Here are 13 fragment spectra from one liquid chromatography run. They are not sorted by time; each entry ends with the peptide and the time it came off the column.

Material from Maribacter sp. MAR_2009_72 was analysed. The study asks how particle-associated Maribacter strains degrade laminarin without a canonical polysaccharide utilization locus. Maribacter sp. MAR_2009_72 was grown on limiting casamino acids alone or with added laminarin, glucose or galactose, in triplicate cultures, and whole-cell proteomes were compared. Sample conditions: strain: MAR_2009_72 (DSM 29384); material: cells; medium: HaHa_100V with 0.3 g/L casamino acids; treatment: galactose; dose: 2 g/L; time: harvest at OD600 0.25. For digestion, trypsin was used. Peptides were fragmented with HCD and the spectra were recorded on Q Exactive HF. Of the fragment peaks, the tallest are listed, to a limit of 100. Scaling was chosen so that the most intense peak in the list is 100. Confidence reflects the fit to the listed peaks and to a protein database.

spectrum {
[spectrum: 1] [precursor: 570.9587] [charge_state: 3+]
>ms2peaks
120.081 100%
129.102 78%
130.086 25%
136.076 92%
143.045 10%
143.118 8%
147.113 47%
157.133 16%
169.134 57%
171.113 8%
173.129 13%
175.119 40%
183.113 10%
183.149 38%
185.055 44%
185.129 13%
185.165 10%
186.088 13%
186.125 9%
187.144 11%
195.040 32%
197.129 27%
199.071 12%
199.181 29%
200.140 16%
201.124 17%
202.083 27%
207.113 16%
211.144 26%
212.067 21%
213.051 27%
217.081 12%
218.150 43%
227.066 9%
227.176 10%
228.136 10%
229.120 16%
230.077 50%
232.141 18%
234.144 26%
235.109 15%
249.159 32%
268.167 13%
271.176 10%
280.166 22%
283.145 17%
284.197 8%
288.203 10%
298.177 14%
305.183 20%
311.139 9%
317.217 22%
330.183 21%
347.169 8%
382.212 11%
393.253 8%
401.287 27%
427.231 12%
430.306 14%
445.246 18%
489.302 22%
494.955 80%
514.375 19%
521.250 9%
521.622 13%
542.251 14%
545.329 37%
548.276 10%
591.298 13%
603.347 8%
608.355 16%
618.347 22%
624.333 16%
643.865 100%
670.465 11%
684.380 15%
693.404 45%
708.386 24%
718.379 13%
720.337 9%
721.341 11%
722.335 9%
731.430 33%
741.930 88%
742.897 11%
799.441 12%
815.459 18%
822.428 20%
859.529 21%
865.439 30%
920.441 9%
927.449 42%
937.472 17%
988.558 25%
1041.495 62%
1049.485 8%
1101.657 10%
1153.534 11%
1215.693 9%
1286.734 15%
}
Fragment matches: F immonium = 120.08, y1-H2O = 129.10, y1-NH3 = 130.09, Y immonium = 136.08, y1 = 147.11, y2-H2O = 200.14, y2-NH3 = 201.12, a2 = 207.11, y2 = 218.15, b2 = 235.11, internal SLP-H2O = 280.17, internal IVA = 284.20, internal SLP = 298.18, y3 = 317.22, b3-H2O = 330.18, b4-H2O = 427.23, y4 = 430.31, b4 = 445.25, y5 = 545.33, y6 = 708.39, y7 = 822.43, y8-NH3 = 920.44, y8 = 937.47, y9-NH3 = 1049.49, y10 = 1153.53
Top hit: FSLPLSEDNYDIVAK - firm
Probably mixed in: DNPVANIEKLEALASK [z=3] - b2 = 230.08, y2 = 234.14, y3 = 305.18, y5 = 489.30, y6 = 618.35, y7 = 731.43, y8 = 859.53, y10 = 1101.66, y11 = 1215.69, y12 = 1286.73
Eluted at 66.2 min

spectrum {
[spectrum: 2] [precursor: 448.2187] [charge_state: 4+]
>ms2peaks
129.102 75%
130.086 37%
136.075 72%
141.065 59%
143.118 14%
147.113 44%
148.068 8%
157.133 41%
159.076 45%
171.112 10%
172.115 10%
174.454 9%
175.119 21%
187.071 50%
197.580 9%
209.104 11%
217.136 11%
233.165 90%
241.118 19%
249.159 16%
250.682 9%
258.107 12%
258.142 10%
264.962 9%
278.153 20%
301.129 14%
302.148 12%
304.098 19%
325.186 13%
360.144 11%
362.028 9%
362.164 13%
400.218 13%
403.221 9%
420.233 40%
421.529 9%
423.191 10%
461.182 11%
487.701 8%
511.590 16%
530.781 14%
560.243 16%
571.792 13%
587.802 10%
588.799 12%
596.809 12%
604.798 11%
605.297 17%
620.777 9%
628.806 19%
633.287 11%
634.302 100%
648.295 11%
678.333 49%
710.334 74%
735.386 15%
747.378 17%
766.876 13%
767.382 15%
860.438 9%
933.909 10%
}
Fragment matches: y1-H2O = 129.10, y1-NH3 = 130.09, Y immonium = 136.08, y1 = 147.11, a2 = 159.08, b2 = 187.07, b3 = 258.11, y2-H2O = 258.14, y3 = 423.19, y12^3 = 511.59, y4 = 560.24, y10-CH4SO^2 = 596.81, y10^2 = 628.81, y11-CH4SO^2 = 678.33, y11^2 = 710.33, y12^2 = 766.88, y12^2+i = 767.38
Top hit: ADALYDRPTVQHM[+15.9949]EK - firm
Eluted at 23.6 min

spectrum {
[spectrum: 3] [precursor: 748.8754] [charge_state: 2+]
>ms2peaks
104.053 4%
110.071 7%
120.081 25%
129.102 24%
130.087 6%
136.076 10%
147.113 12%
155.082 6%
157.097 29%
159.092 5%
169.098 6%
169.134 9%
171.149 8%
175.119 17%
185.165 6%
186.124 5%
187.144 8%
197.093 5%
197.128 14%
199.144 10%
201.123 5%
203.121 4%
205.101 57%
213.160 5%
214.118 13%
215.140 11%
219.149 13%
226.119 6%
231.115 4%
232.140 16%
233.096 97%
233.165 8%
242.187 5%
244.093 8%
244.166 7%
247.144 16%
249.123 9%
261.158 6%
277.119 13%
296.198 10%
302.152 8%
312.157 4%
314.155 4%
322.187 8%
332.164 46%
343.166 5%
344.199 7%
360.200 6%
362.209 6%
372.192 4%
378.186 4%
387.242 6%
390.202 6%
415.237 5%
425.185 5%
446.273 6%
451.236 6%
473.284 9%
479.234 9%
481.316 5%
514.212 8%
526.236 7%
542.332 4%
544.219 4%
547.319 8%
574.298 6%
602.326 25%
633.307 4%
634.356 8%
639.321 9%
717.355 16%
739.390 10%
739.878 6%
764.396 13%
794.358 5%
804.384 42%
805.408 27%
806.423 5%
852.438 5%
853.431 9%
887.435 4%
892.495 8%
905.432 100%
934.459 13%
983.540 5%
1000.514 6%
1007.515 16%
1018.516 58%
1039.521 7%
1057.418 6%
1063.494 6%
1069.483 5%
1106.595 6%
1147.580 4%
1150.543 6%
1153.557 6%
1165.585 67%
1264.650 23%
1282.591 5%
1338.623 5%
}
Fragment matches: M immonium = 104.05, F immonium = 120.08, y1 = 175.12, internal LT-CO = 187.14, internal LT-H2O = 197.13, internal MV-CO = 203.12, a2 = 205.10, internal LT = 215.14, internal VF-CO = 219.15, internal MV = 231.12, y2 = 232.14, b2 = 233.10, internal FL-CO = 233.17, internal VF = 247.14, internal FL = 261.16, b3-H2O = 314.16, b3 = 332.16, internal FLT-H2O = 344.20, y3 = 360.20, internal FLT = 362.21, internal MVF = 378.19, a4 = 451.24, y4 = 473.28, b4 = 479.23, y5 = 602.33, y6 = 717.36, y7 = 804.38, y8 = 905.43, y9-H2O = 1000.51, y9 = 1018.52, y10-H2O = 1147.58, y10 = 1165.59, y11 = 1264.65
Top hit: TMVFLTSDELQGR - firm
Eluted at 58.6 min

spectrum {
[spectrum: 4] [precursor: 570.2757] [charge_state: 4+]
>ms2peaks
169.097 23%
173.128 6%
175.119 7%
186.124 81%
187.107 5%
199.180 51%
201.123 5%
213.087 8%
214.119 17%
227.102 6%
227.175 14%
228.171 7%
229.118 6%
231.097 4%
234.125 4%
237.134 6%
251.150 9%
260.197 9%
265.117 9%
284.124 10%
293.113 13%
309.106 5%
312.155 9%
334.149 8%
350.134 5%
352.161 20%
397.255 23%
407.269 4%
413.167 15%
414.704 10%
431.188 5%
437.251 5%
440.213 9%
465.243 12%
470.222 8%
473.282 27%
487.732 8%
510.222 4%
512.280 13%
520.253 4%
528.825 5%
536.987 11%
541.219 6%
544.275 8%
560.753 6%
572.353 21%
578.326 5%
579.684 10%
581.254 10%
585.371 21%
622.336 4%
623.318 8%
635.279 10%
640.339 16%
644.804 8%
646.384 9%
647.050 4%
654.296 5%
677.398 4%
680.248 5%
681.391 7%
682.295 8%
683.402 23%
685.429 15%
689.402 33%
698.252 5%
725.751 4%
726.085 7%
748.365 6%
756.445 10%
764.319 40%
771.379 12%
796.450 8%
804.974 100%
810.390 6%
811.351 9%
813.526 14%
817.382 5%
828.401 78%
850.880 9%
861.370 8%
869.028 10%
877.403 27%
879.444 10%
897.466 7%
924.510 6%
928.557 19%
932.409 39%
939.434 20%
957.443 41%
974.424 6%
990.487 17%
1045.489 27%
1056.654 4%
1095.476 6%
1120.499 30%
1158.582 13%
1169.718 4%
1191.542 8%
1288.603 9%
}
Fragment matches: a2 = 199.18, y5^3 = 214.12, b2 = 227.18, y2 = 260.20, internal PAD = 284.12, internal YEG = 350.13, internal DVH = 352.16, y3 = 397.26, internal PADE = 413.17, y7^2 = 414.70, internal IDVH = 465.24, y8-H2O^2 = 470.22, internal PADEP = 510.22, y4 = 512.28, b10^2 = 544.28, y9^2 = 560.75, b5 = 578.33, internal PADEPA = 581.25, y5-H2O = 622.34, y5-NH3 = 623.32, y5 = 640.34, y11^2 = 644.80, y6 = 771.38, y7-H2O = 810.39, y7 = 828.40, y15^2 = 850.88, b17-H2O^2 = 932.41, y8-H2O = 939.43, y8 = 957.44, b9 = 990.49, y9 = 1120.50, b11 = 1158.58, y10 = 1191.54, y11 = 1288.60
Top hit: IIDVHPADEPAYEGMQDHLK - firm
Eluted at 45.2 min

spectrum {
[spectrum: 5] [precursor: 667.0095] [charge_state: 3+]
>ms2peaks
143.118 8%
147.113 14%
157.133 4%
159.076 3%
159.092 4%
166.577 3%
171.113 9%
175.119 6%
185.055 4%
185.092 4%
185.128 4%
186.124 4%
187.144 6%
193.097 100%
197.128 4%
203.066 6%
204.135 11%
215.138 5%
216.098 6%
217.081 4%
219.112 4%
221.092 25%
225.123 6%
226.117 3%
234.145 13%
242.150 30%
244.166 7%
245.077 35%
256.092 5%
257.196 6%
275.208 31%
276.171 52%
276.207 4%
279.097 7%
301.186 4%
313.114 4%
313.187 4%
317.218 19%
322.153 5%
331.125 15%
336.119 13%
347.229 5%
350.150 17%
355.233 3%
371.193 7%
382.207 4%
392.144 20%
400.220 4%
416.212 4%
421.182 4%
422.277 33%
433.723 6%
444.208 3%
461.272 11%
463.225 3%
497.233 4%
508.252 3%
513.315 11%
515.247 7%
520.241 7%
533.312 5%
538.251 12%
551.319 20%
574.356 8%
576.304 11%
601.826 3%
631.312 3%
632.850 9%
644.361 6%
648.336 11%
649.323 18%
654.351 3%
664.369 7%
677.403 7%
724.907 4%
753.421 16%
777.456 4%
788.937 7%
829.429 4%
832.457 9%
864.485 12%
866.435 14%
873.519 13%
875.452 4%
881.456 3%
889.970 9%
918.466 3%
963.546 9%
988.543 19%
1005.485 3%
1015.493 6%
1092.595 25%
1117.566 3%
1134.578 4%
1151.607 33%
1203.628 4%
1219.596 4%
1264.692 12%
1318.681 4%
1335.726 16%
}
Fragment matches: y1 = 147.11, a2 = 193.10, internal SAG = 216.10, b2 = 221.09, y2 = 234.15, internal AGIA = 313.19, internal DSAG = 331.13, b3 = 336.12, y3 = 347.23, internal GIAL = 355.23, y4 = 461.27, y5 = 574.36, y10^2 = 576.30, y11^2 = 632.85, y13^2 = 724.91, y14^2 = 753.42, y15^2 = 788.94, y16^2 = 832.46, y8 = 873.52, y17-NH3^2 = 881.46, y17^2 = 889.97, y9 = 988.54, y10-NH3 = 1134.58, y10 = 1151.61, y11 = 1264.69, y12 = 1335.73
Top hit: GYDSAGIALYDGNKINLSK - firm
Probably mixed in: LQEVSLGYSLPK [z=2] - b2 = 242.15, y2 = 244.17, b3 = 371.19, y6 = 664.37, y7 = 777.46, y8 = 864.49, y9 = 963.55, y10 = 1092.60
Eluted at 51.6 min

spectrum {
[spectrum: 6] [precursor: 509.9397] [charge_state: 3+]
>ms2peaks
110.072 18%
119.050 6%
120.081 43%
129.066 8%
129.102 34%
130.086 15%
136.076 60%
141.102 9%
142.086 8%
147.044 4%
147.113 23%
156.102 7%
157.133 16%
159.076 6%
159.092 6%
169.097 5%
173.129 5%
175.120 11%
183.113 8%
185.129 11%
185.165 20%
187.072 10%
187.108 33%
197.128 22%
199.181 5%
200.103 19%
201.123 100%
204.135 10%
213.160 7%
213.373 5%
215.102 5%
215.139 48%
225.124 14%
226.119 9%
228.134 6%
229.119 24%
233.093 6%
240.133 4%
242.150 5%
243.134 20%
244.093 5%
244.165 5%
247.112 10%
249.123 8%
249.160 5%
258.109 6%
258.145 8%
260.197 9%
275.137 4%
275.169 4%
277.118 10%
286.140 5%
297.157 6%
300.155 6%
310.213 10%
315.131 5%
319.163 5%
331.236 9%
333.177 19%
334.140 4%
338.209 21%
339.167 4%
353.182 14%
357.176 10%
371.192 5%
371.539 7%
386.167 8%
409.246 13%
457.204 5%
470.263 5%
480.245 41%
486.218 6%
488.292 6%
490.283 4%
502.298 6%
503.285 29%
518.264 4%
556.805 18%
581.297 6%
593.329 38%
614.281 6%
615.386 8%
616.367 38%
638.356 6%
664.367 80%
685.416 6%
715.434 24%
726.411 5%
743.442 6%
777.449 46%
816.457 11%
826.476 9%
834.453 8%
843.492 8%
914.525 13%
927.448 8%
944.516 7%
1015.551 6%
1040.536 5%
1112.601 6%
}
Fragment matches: y1-H2O = 129.10, y1-NH3 = 130.09, y1 = 147.11, a2 = 201.12, b2 = 229.12, internal GDA = 244.09, internal ADA = 258.11, y2 = 260.20, internal IGD = 286.14, b3 = 300.16, internal DAQ = 315.13, y3 = 331.24, internal IGDA = 357.18, internal IADA = 371.19, internal ADAQ = 386.17, b5 = 486.22, y5 = 503.29, b6 = 614.28, y6 = 616.37, y7 = 715.43, y8-NH3 = 826.48, y8 = 843.49, y9 = 914.53
Top hit: DIADAQAQVIGDALK - firm
Eluted at 63.6 min

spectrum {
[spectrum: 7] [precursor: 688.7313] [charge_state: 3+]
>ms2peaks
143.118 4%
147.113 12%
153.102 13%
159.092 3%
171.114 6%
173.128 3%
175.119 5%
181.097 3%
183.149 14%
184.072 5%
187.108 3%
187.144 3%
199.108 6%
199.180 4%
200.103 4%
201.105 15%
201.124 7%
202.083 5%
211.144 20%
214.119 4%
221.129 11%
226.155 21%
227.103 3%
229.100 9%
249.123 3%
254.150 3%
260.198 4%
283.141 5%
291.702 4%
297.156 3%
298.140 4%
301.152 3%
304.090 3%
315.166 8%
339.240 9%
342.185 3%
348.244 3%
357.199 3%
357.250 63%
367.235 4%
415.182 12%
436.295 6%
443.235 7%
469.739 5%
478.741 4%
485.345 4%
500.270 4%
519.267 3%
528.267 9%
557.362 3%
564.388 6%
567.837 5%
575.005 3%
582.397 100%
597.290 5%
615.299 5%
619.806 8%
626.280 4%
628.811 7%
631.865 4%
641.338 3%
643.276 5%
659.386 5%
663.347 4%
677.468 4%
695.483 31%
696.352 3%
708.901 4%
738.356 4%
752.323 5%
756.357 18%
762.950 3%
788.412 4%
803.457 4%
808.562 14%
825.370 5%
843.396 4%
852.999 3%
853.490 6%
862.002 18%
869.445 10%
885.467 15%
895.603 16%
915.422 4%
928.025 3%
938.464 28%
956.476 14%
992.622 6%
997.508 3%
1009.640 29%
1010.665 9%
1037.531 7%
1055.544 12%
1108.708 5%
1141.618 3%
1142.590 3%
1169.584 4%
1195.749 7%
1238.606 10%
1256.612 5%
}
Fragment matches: y1 = 147.11, internal PT-CO = 171.11, internal LS-CO = 173.13, internal PT-H2O = 181.10, a2 = 183.15, internal NS-H2O = 184.07, internal SV = 187.11, internal PT = 199.11, internal PM-CO = 201.11, internal LS = 201.12, internal NS = 202.08, b2 = 211.14, internal VN = 214.12, internal PK = 226.16, internal PM = 229.10, y2 = 260.20, internal SVN-H2O = 283.14, y5^2 = 291.70, internal NSL-H2O = 297.16, internal SVN = 301.15, internal NSL = 315.17, y3-H2O = 339.24, b3 = 342.19, y6^2 = 348.24, y3 = 357.25, internal PTTD = 415.18, internal IPKP = 436.30, y4 = 485.35, internal PTTDL = 528.27, y16^3 = 575.01, y5 = 582.40, internal PTTDLS = 615.30, b6 = 641.34, internal PMPTTD = 643.28, y6 = 695.48, b7-H2O = 738.36, b7 = 756.36, y14^2 = 762.95, y7 = 808.56, y16-H2O^2 = 853.00, y16-NH3^2 = 853.49, y16^2 = 862.00, b8 = 869.45, y8 = 895.60, b9-H2O = 938.46, b9 = 956.48, y9-NH3 = 992.62, y9 = 1009.64, b10-H2O = 1037.53, b10 = 1055.54, y10 = 1108.71, b11 = 1169.58, y11 = 1195.75, b12-H2O = 1238.61, b12 = 1256.61
Top hit: IPMPTTDLSVNSLIPKPLK - good
Eluted at 66.4 min

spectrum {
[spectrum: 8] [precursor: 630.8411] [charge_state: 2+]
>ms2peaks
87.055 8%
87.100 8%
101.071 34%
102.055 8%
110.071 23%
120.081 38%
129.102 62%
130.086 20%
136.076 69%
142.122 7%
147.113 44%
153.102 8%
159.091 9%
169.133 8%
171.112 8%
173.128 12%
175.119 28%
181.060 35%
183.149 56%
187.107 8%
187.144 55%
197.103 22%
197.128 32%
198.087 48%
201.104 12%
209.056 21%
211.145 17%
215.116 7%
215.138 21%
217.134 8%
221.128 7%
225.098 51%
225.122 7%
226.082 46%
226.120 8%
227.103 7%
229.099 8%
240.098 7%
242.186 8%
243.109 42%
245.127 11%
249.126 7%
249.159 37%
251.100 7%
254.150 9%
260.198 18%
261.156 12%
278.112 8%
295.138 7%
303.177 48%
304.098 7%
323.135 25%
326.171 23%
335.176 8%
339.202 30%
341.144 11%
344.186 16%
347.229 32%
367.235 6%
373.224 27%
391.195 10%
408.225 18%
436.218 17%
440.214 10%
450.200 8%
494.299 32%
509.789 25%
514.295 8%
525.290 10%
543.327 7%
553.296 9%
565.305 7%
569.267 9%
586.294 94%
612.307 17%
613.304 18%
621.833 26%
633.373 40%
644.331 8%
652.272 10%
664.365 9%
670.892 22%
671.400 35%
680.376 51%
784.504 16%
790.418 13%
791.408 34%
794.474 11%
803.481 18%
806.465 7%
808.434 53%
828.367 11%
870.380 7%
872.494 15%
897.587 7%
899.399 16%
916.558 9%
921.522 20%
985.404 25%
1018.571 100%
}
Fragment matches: N immonium = 87.06, a1 = 101.07, F immonium = 120.08, y1-H2O = 129.10, y1-NH3 = 130.09, y1 = 147.11, W immonium = 159.09, a2 = 215.12, b2-H2O = 225.10, b2-NH3 = 226.08, y2-H2O = 242.19, b2 = 243.11, y2 = 260.20, b3-NH3 = 323.14, internal PIQ = 339.20, y3 = 347.23, b4-NH3 = 436.22, y4 = 494.30, y8^2 = 509.79, prec-H2O^2 = 621.83, y5 = 680.38, y6-H2O = 790.42, y6-NH3 = 791.41, y6 = 808.43, y7 = 921.52, y8 = 1018.57
Top hit: QNPIQWFSLK - firm
Eluted at 64.6 min

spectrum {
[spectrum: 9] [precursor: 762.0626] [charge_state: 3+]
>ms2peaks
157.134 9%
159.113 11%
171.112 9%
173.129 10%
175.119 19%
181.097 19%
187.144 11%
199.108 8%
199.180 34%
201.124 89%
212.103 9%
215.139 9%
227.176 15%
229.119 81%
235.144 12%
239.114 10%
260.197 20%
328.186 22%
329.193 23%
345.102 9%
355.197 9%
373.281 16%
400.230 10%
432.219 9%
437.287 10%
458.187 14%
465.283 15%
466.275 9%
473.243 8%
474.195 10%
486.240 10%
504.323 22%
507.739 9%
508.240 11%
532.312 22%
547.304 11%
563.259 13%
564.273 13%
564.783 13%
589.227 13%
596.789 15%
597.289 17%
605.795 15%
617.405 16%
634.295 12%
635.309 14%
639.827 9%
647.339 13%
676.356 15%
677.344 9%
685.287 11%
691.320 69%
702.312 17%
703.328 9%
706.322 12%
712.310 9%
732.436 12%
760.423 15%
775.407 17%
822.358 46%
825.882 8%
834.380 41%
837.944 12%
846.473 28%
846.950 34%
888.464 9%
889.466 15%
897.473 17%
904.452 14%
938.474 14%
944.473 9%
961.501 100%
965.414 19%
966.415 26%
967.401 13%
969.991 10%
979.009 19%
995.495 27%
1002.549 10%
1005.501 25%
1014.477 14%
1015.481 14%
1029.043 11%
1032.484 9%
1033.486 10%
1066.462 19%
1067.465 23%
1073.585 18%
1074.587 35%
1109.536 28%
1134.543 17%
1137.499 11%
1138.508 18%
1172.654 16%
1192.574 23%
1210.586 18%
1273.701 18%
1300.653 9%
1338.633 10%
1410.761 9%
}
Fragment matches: a2 = 201.12, b2 = 229.12, y2 = 260.20, b3 = 328.19, b4-H2O = 473.24, y6 = 532.31, y7 = 647.34, y8 = 760.42, y17-H2O^2 = 837.94, y17^2 = 846.95, y18-H2O^2 = 888.46, y9 = 889.47, y18^2 = 897.47, y19^2 = 979.01, y10 = 1002.55, y11 = 1073.59, y12 = 1172.65, y13 = 1273.70, y14 = 1410.76
Top hit: DLVYTPNAHTVAIELDGGASLK - firm
Eluted at 65.2 min

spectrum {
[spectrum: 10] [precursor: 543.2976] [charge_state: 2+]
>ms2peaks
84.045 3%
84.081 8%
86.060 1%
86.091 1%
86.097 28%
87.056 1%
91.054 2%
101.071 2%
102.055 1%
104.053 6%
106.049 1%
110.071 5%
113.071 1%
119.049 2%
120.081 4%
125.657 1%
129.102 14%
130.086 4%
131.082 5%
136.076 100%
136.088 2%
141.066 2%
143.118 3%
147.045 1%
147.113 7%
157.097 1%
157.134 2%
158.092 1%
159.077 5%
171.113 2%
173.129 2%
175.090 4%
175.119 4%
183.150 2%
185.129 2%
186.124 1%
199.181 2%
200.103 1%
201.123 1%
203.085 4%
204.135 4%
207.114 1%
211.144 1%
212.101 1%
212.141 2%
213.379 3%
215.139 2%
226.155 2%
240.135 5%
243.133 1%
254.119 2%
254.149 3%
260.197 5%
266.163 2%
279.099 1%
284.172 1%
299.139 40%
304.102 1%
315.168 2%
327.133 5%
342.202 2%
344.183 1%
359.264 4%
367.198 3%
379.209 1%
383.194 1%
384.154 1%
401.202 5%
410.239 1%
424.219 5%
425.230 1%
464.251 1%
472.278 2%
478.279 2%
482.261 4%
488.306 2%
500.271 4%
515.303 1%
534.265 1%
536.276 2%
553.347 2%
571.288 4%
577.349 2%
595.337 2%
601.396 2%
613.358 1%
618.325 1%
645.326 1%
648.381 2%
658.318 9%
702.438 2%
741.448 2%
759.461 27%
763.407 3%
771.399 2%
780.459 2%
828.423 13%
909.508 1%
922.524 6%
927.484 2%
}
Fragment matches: E-H2O immonium = 84.05, K-NH3 immonium = 84.08, L/I immonium = 86.10, E immonium = 102.06, y1-H2O = 129.10, y1-NH3 = 130.09, internal GT-CO = 131.08, Y immonium = 136.08, internal GT-H2O = 141.07, y1 = 147.11, internal GT = 159.08, internal TL = 215.14, internal LE = 243.13, y2 = 260.20, a2 = 299.14, b2 = 327.13, internal LEV = 342.20, internal TLE = 344.18, y3 = 359.26, b3 = 384.15, internal GTLE = 401.20, y4 = 488.31, y5 = 601.40, y6 = 702.44, y7-H2O = 741.45, y7 = 759.46, y8 = 922.52
Top hit: YYGTLEVLK - firm
Eluted at 47.3 min

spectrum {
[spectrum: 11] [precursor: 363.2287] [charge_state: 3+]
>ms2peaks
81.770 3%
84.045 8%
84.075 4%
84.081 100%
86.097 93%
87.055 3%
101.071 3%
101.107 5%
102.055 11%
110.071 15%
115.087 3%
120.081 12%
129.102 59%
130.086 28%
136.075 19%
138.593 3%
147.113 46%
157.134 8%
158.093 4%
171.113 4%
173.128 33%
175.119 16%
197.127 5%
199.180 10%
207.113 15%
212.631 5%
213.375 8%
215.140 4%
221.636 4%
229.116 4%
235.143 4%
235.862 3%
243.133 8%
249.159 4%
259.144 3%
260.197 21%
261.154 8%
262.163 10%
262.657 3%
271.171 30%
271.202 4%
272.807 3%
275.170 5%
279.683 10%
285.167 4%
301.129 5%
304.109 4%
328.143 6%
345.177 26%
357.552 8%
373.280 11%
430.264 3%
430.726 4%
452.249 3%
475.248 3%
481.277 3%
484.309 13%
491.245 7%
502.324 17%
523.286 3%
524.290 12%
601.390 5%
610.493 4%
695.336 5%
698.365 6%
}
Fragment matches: E-H2O immonium = 84.05, K-NH3 immonium = 84.08, L/I immonium = 86.10, a1 = 101.11, E immonium = 102.06, b2^2 = 129.10, y1-NH3 = 130.09, y1 = 147.11, b3-NH3^2 = 171.11, internal EI-CO = 215.14, internal EV = 229.12, b4-H2O^2 = 235.14, internal EI = 243.13, y2 = 260.20, b5-NH3^2 = 285.17, prec-NH3^3 = 357.55, y3 = 373.28, y4-H2O = 484.31, y4 = 502.32, y5 = 601.39, b6-NH3 = 698.37
Top hit: KKTEVEILK - firm
Eluted at 16.7 min

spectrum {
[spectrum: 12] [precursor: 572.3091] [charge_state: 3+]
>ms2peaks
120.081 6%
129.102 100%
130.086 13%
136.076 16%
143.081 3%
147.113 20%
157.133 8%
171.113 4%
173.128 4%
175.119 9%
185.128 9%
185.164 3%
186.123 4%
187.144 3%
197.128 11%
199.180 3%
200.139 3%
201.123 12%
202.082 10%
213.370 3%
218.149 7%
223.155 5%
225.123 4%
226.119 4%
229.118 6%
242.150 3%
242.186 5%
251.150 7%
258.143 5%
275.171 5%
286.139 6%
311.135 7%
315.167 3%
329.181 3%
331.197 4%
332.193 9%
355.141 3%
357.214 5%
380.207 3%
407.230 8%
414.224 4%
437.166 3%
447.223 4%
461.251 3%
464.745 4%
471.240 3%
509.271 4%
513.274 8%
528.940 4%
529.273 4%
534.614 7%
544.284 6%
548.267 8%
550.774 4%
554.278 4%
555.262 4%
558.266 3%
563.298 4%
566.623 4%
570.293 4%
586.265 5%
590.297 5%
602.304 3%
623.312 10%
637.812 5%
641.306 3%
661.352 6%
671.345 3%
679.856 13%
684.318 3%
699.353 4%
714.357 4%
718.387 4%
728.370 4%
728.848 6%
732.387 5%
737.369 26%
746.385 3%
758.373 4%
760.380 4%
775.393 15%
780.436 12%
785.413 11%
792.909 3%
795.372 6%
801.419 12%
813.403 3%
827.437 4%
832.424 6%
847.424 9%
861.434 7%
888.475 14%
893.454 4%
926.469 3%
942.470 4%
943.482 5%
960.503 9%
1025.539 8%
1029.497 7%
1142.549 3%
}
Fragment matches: y1-H2O = 129.10, y1-NH3 = 130.09, Y immonium = 136.08, y1 = 147.11, y2-H2O = 200.14, y2-NH3 = 201.12, y2 = 218.15, b2 = 242.19, internal DIG = 286.14, y3-NH3 = 315.17, internal NLT = 329.18, y3 = 332.19, b3 = 357.21, b7^2 = 414.22, y4 = 447.22, y9^2 = 513.27, y14^3 = 534.61, y5 = 548.27, y11^2 = 623.31, y6 = 661.35, y12-NH3^2 = 671.35, y12^2 = 679.86, y13-H2O^2 = 728.37, y13-NH3^2 = 728.85, y13^2 = 737.37, y7-NH3 = 758.37, y7 = 775.39, y14-NH3^2 = 792.91, y14^2 = 801.42, b7 = 827.44, y8 = 888.48, y9 = 1025.54
Top hit: IKDIGYHLNLTDNAK - firm
Eluted at 39.2 min

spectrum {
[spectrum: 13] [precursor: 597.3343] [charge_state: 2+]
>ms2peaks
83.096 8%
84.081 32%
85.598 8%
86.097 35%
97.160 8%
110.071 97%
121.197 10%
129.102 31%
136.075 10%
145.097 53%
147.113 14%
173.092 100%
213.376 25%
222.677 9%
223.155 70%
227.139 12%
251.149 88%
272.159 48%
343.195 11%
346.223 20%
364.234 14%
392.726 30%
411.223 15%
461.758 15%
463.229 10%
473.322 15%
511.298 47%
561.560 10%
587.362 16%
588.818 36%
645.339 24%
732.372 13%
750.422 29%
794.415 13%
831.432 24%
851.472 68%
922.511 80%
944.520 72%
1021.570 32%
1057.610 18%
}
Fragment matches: K-NH3 immonium = 84.08, L/I immonium = 86.10, y1-H2O = 129.10, Y immonium = 136.08, a2 = 145.10, y1 = 147.11, b2 = 173.09, b3 = 272.16, b4 = 343.20, y8^2 = 461.76, y4 = 473.32, y9^2 = 511.30, y5 = 587.36, prec-NH3^2 = 588.82, y6 = 750.42, y7 = 851.47, y8 = 922.51, y9 = 1021.57
Top hit: TAVATYNGLRK - firm
Probably mixed in: HLIVSPHYTK [z=2] - b2 = 251.15, b3 = 364.23, y3 = 411.22, y5 = 645.34, y7 = 831.43, y8 = 944.52
Eluted at 20.5 min